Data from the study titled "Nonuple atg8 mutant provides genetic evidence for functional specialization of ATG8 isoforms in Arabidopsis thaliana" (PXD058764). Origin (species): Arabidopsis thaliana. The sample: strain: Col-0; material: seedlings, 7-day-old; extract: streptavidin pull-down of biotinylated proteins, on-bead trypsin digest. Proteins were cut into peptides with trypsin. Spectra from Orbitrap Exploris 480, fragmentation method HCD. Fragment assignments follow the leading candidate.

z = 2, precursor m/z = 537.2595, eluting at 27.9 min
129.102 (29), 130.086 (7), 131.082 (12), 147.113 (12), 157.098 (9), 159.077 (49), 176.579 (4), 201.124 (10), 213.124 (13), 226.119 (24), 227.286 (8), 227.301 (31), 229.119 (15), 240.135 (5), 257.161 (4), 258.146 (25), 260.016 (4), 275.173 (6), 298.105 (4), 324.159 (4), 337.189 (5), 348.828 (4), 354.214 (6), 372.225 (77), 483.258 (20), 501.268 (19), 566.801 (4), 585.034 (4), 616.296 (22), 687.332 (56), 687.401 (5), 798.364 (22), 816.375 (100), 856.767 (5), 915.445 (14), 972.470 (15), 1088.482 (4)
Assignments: 147.11 is y(1) +K; 275.17 is y(2) +Q; 372.23 is y(3) +P; 501.27 is y(4) +E; 616.30 is y(5) +D; 687.33 is y(6) +A; 816.38 is y(7) +E; 915.45 is y(8) +V; 972.47 is y(9) +G; 159.08 is b(2) +TG; 258.15 is b(3) +V; 129.10 is y(1)-18; 130.09 is y(1)-17; 257.16 is y(2)-18; 354.21 is y(3)-18; 483.26 is y(4)-18; 798.36 is y(7)-18; 240.14 is b(3)-18; 131.08 is a(2); 157.10 is int. GV; 201.12 is int. VE-28; 226.12 is int. PQ; 229.12 is int. VE
Best candidate: TGVEADEPQK
Confidence: 99%
Mods: none
Molecular formula: C44H72N12O19
Error: +0.7 ppm
Matched intensity: 85%
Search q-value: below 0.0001
Source protein: Brefeldin A-inhibited guanine nucleotide-exchange protein 5 (BIG5, F4IXW2)
Organism: Arabidopsis thaliana
Precursor neutral mass: 1072.504 Da
Stretches of unproven order: none